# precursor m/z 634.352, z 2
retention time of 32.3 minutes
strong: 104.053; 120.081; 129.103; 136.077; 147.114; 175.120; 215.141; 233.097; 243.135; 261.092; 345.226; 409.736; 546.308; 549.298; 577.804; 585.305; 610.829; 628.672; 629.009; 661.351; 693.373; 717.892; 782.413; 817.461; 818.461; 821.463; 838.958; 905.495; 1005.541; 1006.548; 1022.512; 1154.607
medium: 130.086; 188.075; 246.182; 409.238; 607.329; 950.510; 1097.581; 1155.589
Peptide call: IGFEKFWNVK [0.99]
PTMs: none
Chemical formula: C63H90N14O14
Calculated mass: 1266.6761 Da
Cleavages seen: 8 of 9
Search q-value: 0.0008
Termini: one end was not made by the enzyme
Stretches of unproven order: W7-N8
Peak assignments: 120.08 -> Imm-F; 129.10 -> y1-H2O; 130.09 -> y1-NH3; 147.11 -> y1; 246.18 -> y2; 546.31 -> y4; 549.30 -> y8++; 577.80 -> y9++; 693.37 -> y5; 821.46 -> y6; 950.51 -> y7; 1022.51 -> b8; 1097.58 -> y8; 1154.61 -> y9

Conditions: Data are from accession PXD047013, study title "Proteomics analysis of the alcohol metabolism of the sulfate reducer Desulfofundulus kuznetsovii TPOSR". Sample organism: Desulfofundulus sp. TPOSR. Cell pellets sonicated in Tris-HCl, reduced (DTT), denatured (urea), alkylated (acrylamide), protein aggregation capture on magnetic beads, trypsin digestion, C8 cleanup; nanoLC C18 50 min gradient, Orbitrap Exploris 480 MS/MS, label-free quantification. Recorded for this sample: strain: TPOSR (DSM 110707); genome: GCF_011393055.1; material: cells; treatment: lactate (20 mM) as electron donor; time: mid-exponential phase. Digestion enzyme: trypsin. Fragmentation: HCD; instrument: Orbitrap Exploris 480.